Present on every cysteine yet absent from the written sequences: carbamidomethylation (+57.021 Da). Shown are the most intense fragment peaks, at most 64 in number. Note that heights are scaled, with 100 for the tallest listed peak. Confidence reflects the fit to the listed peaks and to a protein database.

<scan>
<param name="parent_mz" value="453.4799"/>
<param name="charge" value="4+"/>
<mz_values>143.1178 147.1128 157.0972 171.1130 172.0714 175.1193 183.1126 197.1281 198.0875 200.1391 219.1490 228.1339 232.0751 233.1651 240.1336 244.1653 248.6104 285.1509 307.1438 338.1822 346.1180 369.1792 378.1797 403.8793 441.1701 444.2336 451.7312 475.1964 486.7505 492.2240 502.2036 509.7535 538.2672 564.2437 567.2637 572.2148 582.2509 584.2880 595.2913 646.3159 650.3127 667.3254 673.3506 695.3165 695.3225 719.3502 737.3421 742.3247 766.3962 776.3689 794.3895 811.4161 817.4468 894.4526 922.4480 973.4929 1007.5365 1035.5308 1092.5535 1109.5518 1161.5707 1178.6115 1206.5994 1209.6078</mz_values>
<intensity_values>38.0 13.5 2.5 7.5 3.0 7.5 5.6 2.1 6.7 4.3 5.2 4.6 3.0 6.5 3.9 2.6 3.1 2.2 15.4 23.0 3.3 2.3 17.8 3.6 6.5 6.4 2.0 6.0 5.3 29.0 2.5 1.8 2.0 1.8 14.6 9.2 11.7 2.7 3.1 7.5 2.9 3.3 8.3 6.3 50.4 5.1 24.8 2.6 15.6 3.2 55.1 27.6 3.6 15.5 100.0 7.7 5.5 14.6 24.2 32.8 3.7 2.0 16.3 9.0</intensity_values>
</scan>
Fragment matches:
143.1178 → internal IG-CO
147.1128 → y1
171.1130 → internal IG
172.0714 → internal GN
200.1391 → internal QV-CO
228.1339 → internal QV
232.0751 → internal AC
307.1438 → y2
346.1180 → internal NAC
378.1797 → y3
475.1964 → y4-NH3
492.2240 → y4
509.7535 → b9-NH3++
538.2672 → b10-NH3++
567.2637 → b5
595.2913 → b11-NH3++
667.3254 → a6
695.3225 → b6
719.3502 → y6
766.3962 → a7
776.3689 → y7
794.3895 → b7
894.4526 → a8
922.4480 → b8
1007.5365 → a9
1035.5308 → b9
1092.5535 → b10
1206.5994 → b11
Suggested sequence: RESGHQVQIGNINACK (prob. 0.99)
PTMs: only the fixed ones; Explained intensity: 64%; Cleavages seen: 11 of 15; Residues the ladder does not order: R1-H5

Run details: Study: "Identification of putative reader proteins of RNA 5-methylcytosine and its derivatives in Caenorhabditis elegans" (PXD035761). Taxonomy: Caenorhabditis elegans. Sample details: material: whole worm lysate, RNA bait pulldown; time: gravid adult; medium: NGM plates with E. coli HB101. Proteolytic enzyme: trypsin. Data acquired on Q Exactive. Processing: isotope clusters collapsed and converted to charge 1; other peaks left as measured.